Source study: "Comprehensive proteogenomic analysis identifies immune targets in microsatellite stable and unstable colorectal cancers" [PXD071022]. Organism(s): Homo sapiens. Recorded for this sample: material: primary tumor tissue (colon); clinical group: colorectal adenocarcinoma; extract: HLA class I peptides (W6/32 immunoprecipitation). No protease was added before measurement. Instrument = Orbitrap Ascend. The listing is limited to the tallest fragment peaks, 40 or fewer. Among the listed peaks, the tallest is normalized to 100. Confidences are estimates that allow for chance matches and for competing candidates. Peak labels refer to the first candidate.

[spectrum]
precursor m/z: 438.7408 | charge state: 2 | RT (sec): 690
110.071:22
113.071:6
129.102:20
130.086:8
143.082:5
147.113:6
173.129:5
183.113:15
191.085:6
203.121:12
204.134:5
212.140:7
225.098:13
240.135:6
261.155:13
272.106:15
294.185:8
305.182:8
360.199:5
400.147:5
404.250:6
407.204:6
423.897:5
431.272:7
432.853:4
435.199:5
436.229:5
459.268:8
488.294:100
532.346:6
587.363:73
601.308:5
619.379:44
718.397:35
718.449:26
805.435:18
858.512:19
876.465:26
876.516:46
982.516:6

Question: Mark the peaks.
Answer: 147.113 y1; 431.272 y4; 488.294 y5; 587.363 y6; 294.185 y6++; 718.397 y7; 805.435 y8; 129.102 y1-H2O; 130.086 y1-NH3; 272.106 b3-H2O

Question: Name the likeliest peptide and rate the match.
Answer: ASMVGGRAK
Assignment confidence: 99%

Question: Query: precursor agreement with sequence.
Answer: Referenced to the computed m/z of 438.7396, the error is +2.7 ppm.

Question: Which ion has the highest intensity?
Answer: The identity of the m/z 488.294 peak is y5: the last 5 residues (GGRAK), charge 1+.

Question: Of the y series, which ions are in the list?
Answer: y1, y4, y5, y6, y7 and y8.

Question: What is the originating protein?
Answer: GPI ethanolamine phosphate transferase 3, catalytic subunit (PIGO, Q8TEQ8), residues 658 to 666.